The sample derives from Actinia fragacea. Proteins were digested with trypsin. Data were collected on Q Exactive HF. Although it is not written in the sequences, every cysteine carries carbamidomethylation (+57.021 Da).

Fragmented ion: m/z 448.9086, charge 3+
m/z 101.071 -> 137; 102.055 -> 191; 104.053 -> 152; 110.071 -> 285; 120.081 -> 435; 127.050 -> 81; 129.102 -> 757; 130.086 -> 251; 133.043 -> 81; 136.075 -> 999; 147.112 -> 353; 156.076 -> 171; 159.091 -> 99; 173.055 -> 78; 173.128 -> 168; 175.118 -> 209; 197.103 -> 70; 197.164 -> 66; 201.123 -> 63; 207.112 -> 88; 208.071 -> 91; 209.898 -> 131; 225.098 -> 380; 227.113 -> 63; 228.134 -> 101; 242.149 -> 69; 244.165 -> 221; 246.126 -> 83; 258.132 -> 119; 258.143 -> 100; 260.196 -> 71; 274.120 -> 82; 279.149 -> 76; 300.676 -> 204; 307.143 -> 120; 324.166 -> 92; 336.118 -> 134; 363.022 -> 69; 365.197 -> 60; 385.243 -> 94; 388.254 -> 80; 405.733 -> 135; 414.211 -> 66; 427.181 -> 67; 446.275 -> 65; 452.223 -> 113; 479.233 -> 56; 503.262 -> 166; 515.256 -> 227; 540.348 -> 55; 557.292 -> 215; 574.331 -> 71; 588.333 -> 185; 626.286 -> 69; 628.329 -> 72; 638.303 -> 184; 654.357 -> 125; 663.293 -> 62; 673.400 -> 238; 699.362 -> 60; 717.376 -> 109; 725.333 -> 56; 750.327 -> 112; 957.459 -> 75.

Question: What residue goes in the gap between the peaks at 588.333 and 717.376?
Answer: The spacing comes out at 129.043. That corresponds to glutamate (E), residue mass 129.043.

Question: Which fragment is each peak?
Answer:
101.071: immonium Q
102.055: immonium E
129.102: y1-H2O
130.086: y1-NH3
147.112: y1
258.132: b4^2
258.143: y2-NH3
388.254: y3
479.233: b8^2
515.256: b4
588.333: y5
699.362: y6-H2O
717.376: y6
957.459: b8

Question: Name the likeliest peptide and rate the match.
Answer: RKDDLEAELQK 99%